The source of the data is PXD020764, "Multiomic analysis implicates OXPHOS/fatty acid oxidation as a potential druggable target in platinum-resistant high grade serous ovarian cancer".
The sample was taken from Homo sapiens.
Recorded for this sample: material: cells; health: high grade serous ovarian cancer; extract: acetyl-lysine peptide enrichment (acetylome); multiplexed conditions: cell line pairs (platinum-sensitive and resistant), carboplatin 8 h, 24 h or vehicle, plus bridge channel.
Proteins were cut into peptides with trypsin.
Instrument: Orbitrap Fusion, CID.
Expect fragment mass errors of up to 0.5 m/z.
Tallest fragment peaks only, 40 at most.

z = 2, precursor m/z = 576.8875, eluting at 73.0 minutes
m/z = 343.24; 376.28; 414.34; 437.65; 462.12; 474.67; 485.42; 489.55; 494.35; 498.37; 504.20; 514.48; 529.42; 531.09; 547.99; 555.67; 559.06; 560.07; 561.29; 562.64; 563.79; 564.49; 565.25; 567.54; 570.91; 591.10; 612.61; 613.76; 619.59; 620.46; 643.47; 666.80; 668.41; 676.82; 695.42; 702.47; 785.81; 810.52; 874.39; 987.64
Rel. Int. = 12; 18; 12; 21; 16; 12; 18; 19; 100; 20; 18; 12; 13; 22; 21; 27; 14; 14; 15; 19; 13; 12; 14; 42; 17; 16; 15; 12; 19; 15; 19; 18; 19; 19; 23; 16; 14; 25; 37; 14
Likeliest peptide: [TMT6plex]-LAAPLLK[Acetyl]R, probability 0.99
Error: +1.0 ppm
Backbone bonds with an ion: 4 of 7
Species: Homo sapiens
Precursor neutral mass: 1151.760 Da
Order not fixed by the main ion series: P4-L5, L6-R8
Peak annotations: y(5) at 668.41, y(7) at 810.52, b(1) at 343.24, b(2) at 414.34, b(3) at 485.42, b(5) at 695.42, prec-H2O++ at 567.54